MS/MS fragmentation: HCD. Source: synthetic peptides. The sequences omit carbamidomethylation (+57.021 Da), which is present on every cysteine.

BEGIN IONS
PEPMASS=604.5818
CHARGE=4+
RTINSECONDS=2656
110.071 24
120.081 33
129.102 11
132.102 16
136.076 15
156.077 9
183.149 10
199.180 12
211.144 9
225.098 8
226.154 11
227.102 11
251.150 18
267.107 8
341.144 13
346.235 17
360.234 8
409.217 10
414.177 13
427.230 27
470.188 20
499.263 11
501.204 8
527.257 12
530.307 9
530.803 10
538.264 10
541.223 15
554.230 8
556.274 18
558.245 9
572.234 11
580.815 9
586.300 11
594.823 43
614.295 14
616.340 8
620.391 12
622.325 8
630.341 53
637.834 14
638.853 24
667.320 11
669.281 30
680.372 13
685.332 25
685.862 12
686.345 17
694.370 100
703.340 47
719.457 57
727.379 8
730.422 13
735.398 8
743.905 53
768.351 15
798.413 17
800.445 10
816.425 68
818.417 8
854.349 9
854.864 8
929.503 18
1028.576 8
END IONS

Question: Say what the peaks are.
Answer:
ion	m/z
y1 +L	132.102
y4 +HSA	427.230
y5 +E	556.274
y6 +F	703.340
y7 +L	816.425
y8 +I	929.503
y9 +V	1028.576
b2 +LH	251.150
b5 +KQI	620.391
b6 +V	719.457
b6^2	360.234
b9^2 +PEN	530.307
b10^2 +E	594.823
b11^2 +A	630.341
b12^2 +Q	694.370
b13^2 +V	743.905
b14^2 +I	800.445
y4-H2O	409.217
y5-H2O	538.264
y6-H2O	685.332
y7-H2O	798.413
y13-NH3^2	727.379
b12-NH3^2	685.862
b13-NH3^2	735.398
internal HS	225.098
internal PE	227.102
internal EH	267.107
internal PEN	341.144
internal FEH	414.177
internal PENE	470.188
internal PENEA	541.223
internal PENEAQ	669.281
H immonium	110.071
F immonium	120.081

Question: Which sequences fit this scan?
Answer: LHKQIVPENEAQVILFEHSAL
Reliability: 0.99
Close rivals: none

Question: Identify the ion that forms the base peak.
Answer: Ion b12^2 is the peak at m/z 694.370: the first 12 residues (LHKQIVPENEAQ), charge 2+.

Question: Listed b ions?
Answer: b2, b5, b6, b9, b10, b11, b12, b13 and b14.

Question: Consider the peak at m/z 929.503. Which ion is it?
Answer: That peak, m/z 929.503, is y8: the last 8 residues (ILFEHSAL), charge 1+.

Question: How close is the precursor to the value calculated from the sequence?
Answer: Taking 604.5812 as the calculated m/z, the error equals +1.0 ppm.